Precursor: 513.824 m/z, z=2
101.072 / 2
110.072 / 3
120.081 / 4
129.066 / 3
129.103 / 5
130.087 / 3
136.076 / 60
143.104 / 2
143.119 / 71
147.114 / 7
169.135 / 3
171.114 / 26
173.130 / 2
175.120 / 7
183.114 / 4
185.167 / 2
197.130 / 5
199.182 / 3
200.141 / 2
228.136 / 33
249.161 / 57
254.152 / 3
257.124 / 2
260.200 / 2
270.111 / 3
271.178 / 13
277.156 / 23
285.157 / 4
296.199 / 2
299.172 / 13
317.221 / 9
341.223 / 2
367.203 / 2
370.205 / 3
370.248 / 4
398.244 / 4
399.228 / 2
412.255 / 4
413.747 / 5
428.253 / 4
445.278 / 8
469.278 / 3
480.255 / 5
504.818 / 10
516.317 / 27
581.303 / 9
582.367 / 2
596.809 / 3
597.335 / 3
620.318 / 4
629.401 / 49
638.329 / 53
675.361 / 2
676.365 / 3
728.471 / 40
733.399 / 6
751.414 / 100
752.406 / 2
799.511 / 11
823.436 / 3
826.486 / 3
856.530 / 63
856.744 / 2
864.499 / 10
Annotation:
147.114: y1
260.200: y2
317.221: y3
445.278: y4
516.317: y5
629.401: y6
728.471: y7
799.511: y8
856.530: y9
171.114: b2
228.136: b3
299.172: b4
398.244: b5
582.367: b7
129.103: y1-H2O
130.087: y1-NH3
428.253: y4-NH3
143.119: a2
200.141: a3
271.178: a4
370.248: a5
504.818: p-H2O++
129.066: int(GA)
257.124: int(AQG)
341.223: int(LGAV)
412.255: int(VLAQ)
101.072: Imm-Q
Leading candidate: GLGAVLAQGIK
Reliability: high, 99%
Modified residues: none | Matched intensity: 51% | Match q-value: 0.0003 | From protein: Aldehyde ferredoxin oxidoreductase (DEACI_2789, A0A8S0W5Q3) | Residues: 407-417 | Taxon: Acididesulfobacillus acetoxydans | Precursor neutral mass: 1025.633 Da

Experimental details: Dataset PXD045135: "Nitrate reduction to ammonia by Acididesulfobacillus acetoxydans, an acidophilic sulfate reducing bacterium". Sample source (organism): Acididesulfobacillus acetoxydans. Conditions of this sample: strain: DSM 29876; material: cells; medium: anoxic basal medium with glycerol and yeast extract; time: mid-exponential phase; treatment: nitrate as electron acceptor (20 mM nitrate). Digest: trypsin. Data were collected with HCD fragmentation on Orbitrap Exploris 480.